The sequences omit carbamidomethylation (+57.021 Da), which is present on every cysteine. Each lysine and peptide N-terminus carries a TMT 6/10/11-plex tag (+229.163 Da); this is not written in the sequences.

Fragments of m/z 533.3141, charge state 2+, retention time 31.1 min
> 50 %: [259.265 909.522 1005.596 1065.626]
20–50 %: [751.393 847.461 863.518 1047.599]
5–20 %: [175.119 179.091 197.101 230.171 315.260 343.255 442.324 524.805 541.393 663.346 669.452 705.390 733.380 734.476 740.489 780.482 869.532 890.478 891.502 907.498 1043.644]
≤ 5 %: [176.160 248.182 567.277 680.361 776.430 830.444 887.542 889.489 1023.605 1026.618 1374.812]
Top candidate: IVVQAER plus a sodium ion in place of a proton (+21.982 Da), site not determined
Match probability: 40%
Precursor neutral mass: 1064.614 Da
Ion assignments: precursor = 1065.626; tag ion = 230.171; y1 = 175.119; precursor-NH3(2+) = 524.805; b4 = 669.452; b2 = 442.324; b1 = 343.255; a1 = 315.260; b5 = 740.489; b3 = 541.393

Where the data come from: Organism(s): Bacillus subtilis PY79. The digest was prepared with trypsin. Spectra from Orbitrap Fusion.